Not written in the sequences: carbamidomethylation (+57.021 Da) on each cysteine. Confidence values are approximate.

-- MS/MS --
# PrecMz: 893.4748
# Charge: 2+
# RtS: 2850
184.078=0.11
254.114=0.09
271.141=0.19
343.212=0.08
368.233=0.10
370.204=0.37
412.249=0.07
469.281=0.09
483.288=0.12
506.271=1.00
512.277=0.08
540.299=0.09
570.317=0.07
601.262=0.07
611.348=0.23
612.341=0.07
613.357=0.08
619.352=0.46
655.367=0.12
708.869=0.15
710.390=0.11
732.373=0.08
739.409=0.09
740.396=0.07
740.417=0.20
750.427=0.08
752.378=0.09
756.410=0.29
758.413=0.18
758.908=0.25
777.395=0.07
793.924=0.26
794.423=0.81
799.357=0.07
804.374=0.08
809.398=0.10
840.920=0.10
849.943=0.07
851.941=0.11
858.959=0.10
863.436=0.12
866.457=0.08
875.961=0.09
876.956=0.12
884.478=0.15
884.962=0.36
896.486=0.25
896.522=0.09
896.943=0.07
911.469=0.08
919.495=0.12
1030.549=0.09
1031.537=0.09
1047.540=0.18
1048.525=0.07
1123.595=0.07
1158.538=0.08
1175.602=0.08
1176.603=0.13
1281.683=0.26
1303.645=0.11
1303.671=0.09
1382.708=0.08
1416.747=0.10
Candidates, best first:
1) AQAVLQQYQHLPSFR 99%
Precursor mass error: +1.6 ppm
Order not fixed by the main ion series: A1-Q2, P12-R15
Peak assignments:
- b3-NH3, 254.114
- b3, 271.141
- b4, 370.204
- b5, 483.288
- y4, 506.271
- b6, 611.348
- y5, 619.352
- y11++, 708.869
- b7, 739.409
- y6, 756.410
- y12++, 758.413
- y12++ isotope, 758.908
- y13++, 793.924
- y7-H2O, 866.457
- y7, 884.478
- precursor-NH3++, 884.962
- b9, 1030.549
- y8, 1047.540
- y9, 1175.602
- y10, 1303.645
- y11, 1416.747

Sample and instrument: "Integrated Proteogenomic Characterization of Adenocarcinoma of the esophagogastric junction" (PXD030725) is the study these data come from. The sample was taken from Homo sapiens. Recorded for this sample: material: esophagogastric junction tissue. Digest: trypsin. Instrument = autoflex.